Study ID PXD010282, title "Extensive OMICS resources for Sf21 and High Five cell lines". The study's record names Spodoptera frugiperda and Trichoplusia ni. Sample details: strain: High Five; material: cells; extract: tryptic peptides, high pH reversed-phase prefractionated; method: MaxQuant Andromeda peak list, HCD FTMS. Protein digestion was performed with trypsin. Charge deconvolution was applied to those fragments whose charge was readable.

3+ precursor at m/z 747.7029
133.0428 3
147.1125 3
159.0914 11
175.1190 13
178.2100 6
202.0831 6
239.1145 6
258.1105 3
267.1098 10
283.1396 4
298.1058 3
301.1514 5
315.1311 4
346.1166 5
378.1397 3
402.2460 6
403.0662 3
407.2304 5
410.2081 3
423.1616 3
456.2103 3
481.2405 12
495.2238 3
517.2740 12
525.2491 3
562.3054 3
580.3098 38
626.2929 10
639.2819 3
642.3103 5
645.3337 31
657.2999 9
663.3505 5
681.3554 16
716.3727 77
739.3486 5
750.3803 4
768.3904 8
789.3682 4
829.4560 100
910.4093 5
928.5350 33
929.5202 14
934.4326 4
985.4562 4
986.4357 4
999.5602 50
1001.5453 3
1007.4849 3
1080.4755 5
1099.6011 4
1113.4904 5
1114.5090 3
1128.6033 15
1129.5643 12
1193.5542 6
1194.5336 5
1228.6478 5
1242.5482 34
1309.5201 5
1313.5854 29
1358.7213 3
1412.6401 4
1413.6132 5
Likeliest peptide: HTELVTSC[Carbamidomethyl]GQEAVLAQDQVR
Match probability: 99%
Other candidates: none close
Chemical formula: C92H153N29O34S; Error: +0.6 ppm; Explained intensity: 75%; From protein: non-specific serine/threonine protein kinase (LOC113492667, A0A7E5VCP6); Location: 887-906; Precursor neutral mass: 2240.087 Da; Order not fixed by the main ion series: H1-T2, E3-L4, C8-G9, Q18-V19
Labelled peaks: 175.1190 (y1), 402.2460 (y3), 517.2740 (y4), 645.3337 (y5), 716.3727 (y6), 829.4560 (y7), 928.5350 (y8), 999.5602 (y9), 1128.6033 (y10), 239.1145 (b2), 481.2405 (b4), 580.3098 (b5), 681.3554 (b6), 768.3904 (b7), 985.4562 (b9), 1113.4904 (b10), 1242.5482 (b11), 1313.5854 (b12), 657.2999 (b12++), 1412.6401 (b13), 562.3054 (b5-H2O), 663.3505 (b6-H2O), 750.3803 (b7-H2O), 910.4093 (b8-H2O), 258.1105 (int. QE), 315.1311 (int. GQE), 346.1166 (int. C[Carbamidomethyl]GQ), 133.0428 (C(cam) immonium)